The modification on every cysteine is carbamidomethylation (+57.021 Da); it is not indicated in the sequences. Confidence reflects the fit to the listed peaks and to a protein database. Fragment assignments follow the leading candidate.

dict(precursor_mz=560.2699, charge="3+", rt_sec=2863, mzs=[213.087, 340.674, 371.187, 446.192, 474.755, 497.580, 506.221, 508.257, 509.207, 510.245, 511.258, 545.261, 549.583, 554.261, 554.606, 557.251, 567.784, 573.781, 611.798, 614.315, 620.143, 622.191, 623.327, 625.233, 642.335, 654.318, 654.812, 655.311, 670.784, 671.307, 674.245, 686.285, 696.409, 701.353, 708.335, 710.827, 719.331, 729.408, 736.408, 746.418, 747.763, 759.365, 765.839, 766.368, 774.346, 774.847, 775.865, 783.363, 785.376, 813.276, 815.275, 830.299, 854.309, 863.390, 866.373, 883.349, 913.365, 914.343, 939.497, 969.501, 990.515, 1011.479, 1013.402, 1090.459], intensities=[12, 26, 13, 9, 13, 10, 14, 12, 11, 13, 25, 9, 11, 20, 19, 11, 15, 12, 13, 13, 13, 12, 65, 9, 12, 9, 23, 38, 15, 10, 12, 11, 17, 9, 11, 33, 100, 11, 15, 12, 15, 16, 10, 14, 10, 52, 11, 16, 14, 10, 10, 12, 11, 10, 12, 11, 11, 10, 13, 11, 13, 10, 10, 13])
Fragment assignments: 510.245 y4, 623.327 y5, 736.408 y6, 567.784 y9^2+, 654.812 y11^2+, 719.331 y12^2+, 783.363 y13^2+, 371.187 b3, 545.261 b5, 710.827 y12-NH3^2+, 774.346 y13-H2O^2+, 774.847 y13-NH3^2+, 554.261 p-H2O^3+, 554.606 p-NH3^3+
Ranked matches: {"LQESSCTHLLGFMR": "99%"}
Modified residues: only the fixed ones
Elemental formula: C71H115N21O22S2
Theoretical neutral mass: 1677.7967 Da
Mass error: -5.3 ppm
Matched intensity: 39%
Cleavages seen: 7 of 13
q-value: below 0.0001
Source protein: RAD50-interacting protein 1 (RINT1, Q6NUQ1)
Organism: Homo sapiens
Precursor neutral mass: 1677.788 Da

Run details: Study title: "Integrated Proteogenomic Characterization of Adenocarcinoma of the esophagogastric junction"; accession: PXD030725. The biological material was derived from Homo sapiens. Sample details: material: esophagogastric junction tissue. Peptides were generated by digestion with trypsin. Mass spectrometer used: autoflex.